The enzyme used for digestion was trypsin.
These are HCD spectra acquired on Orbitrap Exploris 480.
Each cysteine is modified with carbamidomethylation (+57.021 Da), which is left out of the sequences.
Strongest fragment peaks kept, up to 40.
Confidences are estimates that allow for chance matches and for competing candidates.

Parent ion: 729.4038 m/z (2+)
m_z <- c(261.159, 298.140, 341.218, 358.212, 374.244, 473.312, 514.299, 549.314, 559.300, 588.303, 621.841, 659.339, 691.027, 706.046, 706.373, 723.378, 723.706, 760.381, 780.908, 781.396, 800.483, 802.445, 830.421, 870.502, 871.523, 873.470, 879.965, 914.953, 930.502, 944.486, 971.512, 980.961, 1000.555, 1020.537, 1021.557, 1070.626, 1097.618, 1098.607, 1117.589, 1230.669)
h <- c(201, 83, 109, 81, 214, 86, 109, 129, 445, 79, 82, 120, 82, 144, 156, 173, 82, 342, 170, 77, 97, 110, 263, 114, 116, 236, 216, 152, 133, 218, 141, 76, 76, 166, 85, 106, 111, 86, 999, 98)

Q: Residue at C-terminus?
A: Lysine, K.

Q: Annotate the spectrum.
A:
y6: 588.303
y7 +A: 659.339
y8 +T: 760.381
y9 +L: 873.470
y10 +F: 1020.537
y11 +P: 1117.589
y11^2: 559.300
y12 +L: 1230.669
b3 +INL: 341.218
b8: 870.502
FL internal: 261.159
LPF internal: 358.212

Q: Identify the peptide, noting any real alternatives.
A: INLPFLTADATGPK, 0.99

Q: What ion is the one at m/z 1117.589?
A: The m/z 1117.589 peak is y11, meaning the last 11 residues (PFLTADATGPK), charge 1+.

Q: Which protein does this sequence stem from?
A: Chaperone protein DnaK (dnaK, Q1D7I0), residues 274 to 287.

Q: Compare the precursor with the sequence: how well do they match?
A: The calculated value is m/z 729.4036, and the resulting error is +0.3 ppm.

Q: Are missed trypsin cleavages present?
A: Missed sites: 0.